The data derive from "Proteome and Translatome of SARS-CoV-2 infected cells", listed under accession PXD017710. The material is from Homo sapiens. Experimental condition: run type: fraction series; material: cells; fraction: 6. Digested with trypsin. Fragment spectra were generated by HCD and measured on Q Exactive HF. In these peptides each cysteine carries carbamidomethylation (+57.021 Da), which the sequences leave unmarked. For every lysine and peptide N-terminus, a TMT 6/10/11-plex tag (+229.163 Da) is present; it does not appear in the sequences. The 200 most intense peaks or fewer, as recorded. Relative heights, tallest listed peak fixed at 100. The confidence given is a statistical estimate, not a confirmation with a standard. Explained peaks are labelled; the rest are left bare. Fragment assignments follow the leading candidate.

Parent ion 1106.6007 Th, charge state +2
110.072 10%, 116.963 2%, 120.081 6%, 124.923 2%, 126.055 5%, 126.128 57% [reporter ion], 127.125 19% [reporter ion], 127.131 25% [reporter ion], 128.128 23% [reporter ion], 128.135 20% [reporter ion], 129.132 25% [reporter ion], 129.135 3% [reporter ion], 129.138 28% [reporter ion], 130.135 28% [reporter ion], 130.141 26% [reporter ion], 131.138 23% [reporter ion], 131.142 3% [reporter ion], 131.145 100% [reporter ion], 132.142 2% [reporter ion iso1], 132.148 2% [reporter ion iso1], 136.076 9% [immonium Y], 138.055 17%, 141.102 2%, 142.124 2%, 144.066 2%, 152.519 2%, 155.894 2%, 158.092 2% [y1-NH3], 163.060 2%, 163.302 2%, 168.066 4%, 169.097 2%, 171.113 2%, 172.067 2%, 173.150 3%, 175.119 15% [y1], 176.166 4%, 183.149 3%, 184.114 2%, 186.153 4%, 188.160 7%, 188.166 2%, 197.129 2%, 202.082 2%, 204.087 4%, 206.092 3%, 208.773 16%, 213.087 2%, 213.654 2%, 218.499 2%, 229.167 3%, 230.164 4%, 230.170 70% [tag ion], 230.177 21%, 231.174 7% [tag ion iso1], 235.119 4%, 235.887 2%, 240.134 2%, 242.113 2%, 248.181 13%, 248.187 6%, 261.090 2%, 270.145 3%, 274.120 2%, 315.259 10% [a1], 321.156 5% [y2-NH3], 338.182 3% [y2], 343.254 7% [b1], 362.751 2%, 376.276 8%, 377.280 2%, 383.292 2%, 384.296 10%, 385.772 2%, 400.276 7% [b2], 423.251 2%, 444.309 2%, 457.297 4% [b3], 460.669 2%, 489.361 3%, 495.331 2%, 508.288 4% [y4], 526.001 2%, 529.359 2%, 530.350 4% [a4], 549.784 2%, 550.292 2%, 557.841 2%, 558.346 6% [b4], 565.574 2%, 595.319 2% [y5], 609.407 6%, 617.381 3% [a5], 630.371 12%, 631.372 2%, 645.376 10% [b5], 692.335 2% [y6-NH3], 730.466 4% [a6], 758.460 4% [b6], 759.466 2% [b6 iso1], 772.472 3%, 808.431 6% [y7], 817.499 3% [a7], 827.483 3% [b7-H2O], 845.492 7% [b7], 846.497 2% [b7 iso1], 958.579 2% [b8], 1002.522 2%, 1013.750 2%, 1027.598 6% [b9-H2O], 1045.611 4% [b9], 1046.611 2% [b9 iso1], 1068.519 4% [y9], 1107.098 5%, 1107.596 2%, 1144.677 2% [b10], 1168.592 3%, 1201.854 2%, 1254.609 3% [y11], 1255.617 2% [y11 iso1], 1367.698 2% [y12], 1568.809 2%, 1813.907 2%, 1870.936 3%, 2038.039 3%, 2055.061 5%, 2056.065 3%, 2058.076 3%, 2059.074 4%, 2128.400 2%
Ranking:
1. LGGTSLSLSVMEVNSGIYR - very strong
Elemental formula: C93[13C]4H163N24[15N]O31S | Precursor mass error: +4.4 ppm | Share of listed intensity explained: 67% | Backbone bonds with an ion: 15 of 18 | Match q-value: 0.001 | Protein match: Heat shock 70 kDa protein 14 (HSPA14, Q0VDF9) | Protein's organism: Homo sapiens | Precursor neutral mass: 2211.187 Da | Residues the ladder does not order: M11-E12, V13-N14, G16-I17